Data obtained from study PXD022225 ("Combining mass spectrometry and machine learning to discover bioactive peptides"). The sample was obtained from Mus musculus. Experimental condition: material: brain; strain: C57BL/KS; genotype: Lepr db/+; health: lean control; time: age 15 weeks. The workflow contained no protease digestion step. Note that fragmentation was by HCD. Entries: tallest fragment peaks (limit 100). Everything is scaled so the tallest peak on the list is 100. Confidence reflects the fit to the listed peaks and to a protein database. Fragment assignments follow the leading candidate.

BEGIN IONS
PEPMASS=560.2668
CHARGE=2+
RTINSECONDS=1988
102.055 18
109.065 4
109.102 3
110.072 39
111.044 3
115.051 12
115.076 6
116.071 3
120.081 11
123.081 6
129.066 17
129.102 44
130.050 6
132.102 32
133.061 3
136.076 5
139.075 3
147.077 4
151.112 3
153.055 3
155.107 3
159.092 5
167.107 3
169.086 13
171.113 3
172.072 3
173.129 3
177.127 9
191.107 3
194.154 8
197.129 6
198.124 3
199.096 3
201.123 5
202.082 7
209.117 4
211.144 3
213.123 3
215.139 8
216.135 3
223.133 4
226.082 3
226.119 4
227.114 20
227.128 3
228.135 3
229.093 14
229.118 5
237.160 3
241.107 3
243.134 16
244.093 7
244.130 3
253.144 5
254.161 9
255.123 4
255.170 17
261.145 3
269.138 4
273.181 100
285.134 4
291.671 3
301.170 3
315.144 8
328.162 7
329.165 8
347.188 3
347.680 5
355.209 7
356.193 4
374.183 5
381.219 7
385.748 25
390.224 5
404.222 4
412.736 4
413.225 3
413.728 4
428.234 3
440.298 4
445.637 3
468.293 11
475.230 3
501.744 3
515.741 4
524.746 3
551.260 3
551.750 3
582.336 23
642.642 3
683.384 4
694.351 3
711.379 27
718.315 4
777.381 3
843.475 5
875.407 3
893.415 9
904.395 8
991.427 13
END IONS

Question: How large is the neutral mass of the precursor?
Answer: With 1.00728 as the proton mass, (m/z − 1.00728) × 2 = 1118.519 Da.

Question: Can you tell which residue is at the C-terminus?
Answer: Alanine (A)

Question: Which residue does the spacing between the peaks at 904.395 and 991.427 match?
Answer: The residue matching the gap of 87.032 is serine (S), residue mass 87.032.

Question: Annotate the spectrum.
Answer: 227.11 y2; 374.18 y3; 475.23 y4; 718.32 y6; 904.40 y7; 991.43 y8; 216.14 b2; 893.42 b7; 515.74 b8^2; 198.12 b2-H2O; 875.41 b7-H2O; 551.26 precursor-H2O^2; 551.75 precursor-NH3^2; 102.06 imm(E); 110.07 imm(H); 120.08 imm(F); 159.09 imm(W)

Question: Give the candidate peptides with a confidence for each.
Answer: KSWNETFHA
Chance of being right: 99%